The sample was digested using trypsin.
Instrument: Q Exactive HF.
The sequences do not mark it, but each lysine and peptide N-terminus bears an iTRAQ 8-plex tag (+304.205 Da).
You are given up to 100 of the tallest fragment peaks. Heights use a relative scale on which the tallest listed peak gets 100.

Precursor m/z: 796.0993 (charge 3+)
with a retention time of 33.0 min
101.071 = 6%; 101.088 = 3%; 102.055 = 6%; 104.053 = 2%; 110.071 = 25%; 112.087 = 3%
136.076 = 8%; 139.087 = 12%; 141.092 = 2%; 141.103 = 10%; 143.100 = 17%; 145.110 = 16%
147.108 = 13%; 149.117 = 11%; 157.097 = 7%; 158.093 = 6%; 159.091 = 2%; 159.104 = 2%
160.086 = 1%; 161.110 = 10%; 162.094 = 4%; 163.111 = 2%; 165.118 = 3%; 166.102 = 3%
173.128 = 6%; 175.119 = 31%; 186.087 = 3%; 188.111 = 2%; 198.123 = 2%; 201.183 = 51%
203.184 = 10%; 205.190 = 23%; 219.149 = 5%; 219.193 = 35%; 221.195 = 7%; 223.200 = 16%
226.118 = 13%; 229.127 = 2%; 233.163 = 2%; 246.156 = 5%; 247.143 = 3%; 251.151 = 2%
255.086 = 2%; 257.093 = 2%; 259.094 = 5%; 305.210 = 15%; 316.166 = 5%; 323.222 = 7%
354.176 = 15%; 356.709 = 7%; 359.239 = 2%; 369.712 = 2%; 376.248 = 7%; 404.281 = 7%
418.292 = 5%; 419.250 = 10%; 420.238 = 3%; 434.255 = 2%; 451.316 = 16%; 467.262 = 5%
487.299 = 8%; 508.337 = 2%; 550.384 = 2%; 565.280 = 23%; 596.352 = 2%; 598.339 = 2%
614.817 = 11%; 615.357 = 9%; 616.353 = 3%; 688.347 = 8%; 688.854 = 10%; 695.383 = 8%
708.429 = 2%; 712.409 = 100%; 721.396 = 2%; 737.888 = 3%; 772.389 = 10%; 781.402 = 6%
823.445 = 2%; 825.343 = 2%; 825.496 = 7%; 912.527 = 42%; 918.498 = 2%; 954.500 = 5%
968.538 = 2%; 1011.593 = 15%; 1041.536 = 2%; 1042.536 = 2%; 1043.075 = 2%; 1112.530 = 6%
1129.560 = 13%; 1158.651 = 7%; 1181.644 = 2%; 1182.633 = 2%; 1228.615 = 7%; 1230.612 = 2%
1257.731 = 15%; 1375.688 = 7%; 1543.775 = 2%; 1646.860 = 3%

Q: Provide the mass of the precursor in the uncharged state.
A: With 1.00728 as the proton mass, (m/z − 1.00728) × 3 = 2385.276 Da.

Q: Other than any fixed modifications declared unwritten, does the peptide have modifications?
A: No, there is none to report.

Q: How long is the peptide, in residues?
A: Residue count: 17.

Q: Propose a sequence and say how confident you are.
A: NYRFEDVFVSIPQQIAR (very high, 99%)

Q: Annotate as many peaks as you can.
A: 101.071 = imm Q; 102.055 = imm E; 112.087 = imm R-NH3; 136.076 = imm Y; 158.093 = y1-NH3; 175.119 = y1; 198.123 = internal PQ-CO; 219.149 = internal VF-CO; 226.118 = internal PQ; 229.127 = y2-NH3; 246.156 = y2; 247.143 = internal VF; 305.210 = tag ion; 354.176 = internal PQQ; 356.709 = y6²⁺; 359.239 = y3; 369.712 = b3²⁺; 419.250 = b1; 467.262 = internal IPQQ; 487.299 = y4; 565.280 = b6²⁺; 614.817 = b7²⁺; 615.357 = y5; 688.347 = b8²⁺; 688.854 = b8²⁺ M+1; 695.383 = y6-NH3; 712.409 = y6; 721.396 = b3-NH3; 737.888 = b9²⁺; 772.389 = b10-H2O²⁺; 781.402 = b10²⁺; 825.496 = y7; 912.527 = y8; 1011.593 = y9; 1112.530 = b6-NH3; 1129.560 = b6; 1158.651 = y10; 1228.615 = b7; 1257.731 = y11; 1375.688 = b8; 1543.775 = b10-H2O

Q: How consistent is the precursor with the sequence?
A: Calculated m/z: 796.0989; error: +0.5 ppm.

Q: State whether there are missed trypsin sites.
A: Yes: after R3 (1 in all).

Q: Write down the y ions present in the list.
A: y1, y2, y3, y4, y5, y6, y7, y8, y9, y10 and y11.

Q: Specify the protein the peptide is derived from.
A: NADH dehydrogenase [ubiquinone] 1 alpha subcomplex subunit 9, mitochondrial (A0A3Q1EFK6), residues 141 to 157.